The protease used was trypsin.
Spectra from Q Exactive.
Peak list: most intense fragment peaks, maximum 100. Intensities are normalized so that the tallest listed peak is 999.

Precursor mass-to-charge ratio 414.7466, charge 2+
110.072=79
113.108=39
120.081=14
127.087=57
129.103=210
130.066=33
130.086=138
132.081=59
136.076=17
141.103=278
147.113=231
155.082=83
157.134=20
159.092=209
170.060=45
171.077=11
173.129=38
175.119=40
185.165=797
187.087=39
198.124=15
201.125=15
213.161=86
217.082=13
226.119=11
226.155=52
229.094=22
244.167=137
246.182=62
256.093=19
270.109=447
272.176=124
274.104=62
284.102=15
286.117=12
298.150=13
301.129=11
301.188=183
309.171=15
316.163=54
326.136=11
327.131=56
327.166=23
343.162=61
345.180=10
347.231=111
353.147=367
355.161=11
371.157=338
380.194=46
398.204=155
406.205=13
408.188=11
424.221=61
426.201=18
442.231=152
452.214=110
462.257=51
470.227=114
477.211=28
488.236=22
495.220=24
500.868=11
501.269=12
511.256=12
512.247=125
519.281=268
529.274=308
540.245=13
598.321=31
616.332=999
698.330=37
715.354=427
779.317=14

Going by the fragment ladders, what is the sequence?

Precursor (2+) at m/z 414.7466: neutral mass 827.479 Da.

y fragments, read from the C-terminus, starting with one water and one proton (19.018):
y1 147.113: +128.095 = K
y2 246.182: +99.069 = V
y3 347.231: +101.049 = T
y4 462.257: +115.026 = D
y5 519.281: +57.024 = G
y6 616.332: +97.051 = P
How far from the last y ion to MH+? 212.15 = a gap that fits L/I + V (order open)

What the steps support is [212.15 Da]PGDTVK; they leave the rest open.

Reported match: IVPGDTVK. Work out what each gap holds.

Gap 212.15 -> IV (212.152)
Total: 827.475 Da calculated, 827.479 Da from the precursor.

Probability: 99%
Matched peaks: y1-H2O (129.103); y1-NH3 (130.086); y1 (147.113); a2 (185.165); b2 (213.161); y2 (246.182); internal GDT-H2O (256.093); internal PGD (270.109); internal GDT (274.104); y3 (347.231); internal PGDT (371.157); y4 (462.257); internal PGDTV (470.227); y5-H2O (501.269); y5 (519.281); y6-H2O (598.321); y6 (616.332)